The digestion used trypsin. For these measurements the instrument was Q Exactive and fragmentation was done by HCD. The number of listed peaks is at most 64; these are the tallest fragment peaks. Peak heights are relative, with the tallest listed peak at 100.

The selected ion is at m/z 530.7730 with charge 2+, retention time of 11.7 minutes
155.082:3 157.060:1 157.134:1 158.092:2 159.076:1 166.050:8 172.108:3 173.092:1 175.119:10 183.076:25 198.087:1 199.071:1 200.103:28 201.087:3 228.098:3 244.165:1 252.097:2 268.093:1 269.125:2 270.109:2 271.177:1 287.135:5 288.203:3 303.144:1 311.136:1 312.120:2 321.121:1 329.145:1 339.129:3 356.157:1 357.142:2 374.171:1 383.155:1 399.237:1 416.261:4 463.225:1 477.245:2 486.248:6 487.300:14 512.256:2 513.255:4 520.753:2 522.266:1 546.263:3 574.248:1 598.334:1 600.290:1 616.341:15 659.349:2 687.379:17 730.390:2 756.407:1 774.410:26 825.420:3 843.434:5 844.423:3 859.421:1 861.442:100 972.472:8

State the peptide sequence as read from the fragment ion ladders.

The precursor's neutral mass is 1059.531 Da, given m/z 530.7730 and charge 2+.

y ions read from the C-terminal end; the starting point is water plus a proton (19.018):
y1 175.119: +156.101 = R
y2 288.203: +113.084 = L/I
y3 416.261: +128.058 = Q
y4 487.300: +71.039 = A
y5 616.341: +129.041 = E
y6 687.379: +71.038 = A
y7 774.410: +87.031 = S
y8 861.442: +87.032 = S
Last y ion to whole peptide (MH+): 199.10 = a gap that fits A + Q (order open)

Reading the b ions from the N-terminus, with a proton (1.007) as the start:
b2 200.103: +199.096 = a gap that fits A + Q (order open)
b3 287.135: +87.032 = S
b4 374.171: +87.036 = S
b6 574.248: +200.077 = a gap that fits A + E (order open)

From these steps alone: (199.096 Da)SSAEAQLR. Mass does not tell L from I, so L stands for either.

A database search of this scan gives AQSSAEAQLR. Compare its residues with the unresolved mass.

199.096 = AQ (calculated 199.096)
Whole peptide: calculated 1059.531 Da, measured 1059.531.

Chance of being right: 99%
Ion assignments:
158.092: y1-NH3
159.076: internal SA
172.108: a2
173.092: internal AE-CO
175.119: y1
183.076: b2-NH3
200.103: b2
201.087: internal AE
269.125: b3-H2O
270.109: b3-NH3
271.177: y2-NH3
287.135: b3
288.203: y2
311.136: internal EAQ-H2O
329.145: internal EAQ
356.157: b4-H2O
357.142: b4-NH3
374.171: b4
399.237: y3-NH3
416.261: y3
486.248: y9-H2O++
487.300: y4
574.248: b6
598.334: y5-H2O
616.341: y5
687.379: y6
756.407: y7-H2O
774.410: y7
843.434: y8-H2O
844.423: y8-NH3
861.442: y8
972.472: y9-NH3